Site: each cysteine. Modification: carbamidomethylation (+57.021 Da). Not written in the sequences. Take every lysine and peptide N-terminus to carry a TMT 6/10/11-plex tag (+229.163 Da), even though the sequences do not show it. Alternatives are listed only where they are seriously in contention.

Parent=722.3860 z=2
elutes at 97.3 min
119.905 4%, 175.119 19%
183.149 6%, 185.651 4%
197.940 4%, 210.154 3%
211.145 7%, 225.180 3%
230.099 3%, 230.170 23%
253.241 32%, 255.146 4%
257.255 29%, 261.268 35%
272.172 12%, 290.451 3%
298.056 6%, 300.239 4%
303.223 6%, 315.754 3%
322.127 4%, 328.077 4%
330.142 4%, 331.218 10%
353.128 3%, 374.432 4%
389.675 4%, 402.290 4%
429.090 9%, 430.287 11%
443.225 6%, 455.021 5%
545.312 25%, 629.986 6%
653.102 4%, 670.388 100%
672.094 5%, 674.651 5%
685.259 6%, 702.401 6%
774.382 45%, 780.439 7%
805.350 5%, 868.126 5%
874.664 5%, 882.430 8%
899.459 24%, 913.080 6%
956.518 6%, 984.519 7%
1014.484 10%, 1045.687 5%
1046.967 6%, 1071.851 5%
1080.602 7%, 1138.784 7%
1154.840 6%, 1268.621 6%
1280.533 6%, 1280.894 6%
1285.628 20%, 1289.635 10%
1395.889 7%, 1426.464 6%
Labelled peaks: 175.119 (y1) | 183.149 (internal PI-CO) | 211.145 (internal PI) | 230.170 (intact tag) | 303.223 (a1) | 330.142 (y3-NH3) | 331.218 (b1) | 402.290 (a2) | 430.287 (b2) | 443.225 (y4-NH3) | 545.312 (b3) | 670.388 (y6) | 774.382 (b5) | 882.430 (y8-NH3) | 899.459 (y8) | 956.518 (a7) | 984.519 (b7) | 1014.484 (y9)
Peptide: TVN[+0.9840]NDPIIGDR, probability 99%
Theoretical neutral mass: 1442.7568 Da
Precursor error: +0.4 ppm
Cleavages seen: 6 of 10
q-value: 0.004
Taxon: Mytilus galloprovincialis
Neutral mass: 1442.757 Da
Residues the ladder does not order: N4-D5, P6-I7, I8-D10

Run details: This one is from Mytilus galloprovincialis. Sample details: run type: fraction series; material: gills; mixed conditions: control, solvent control (acetone) and TDCPP 10 µg/L at 7 and 28 days; extract: high pH reversed-phase peptide fraction; fraction: fraction 1. The protease used was trypsin. The data come from LTQ Orbitrap Elite.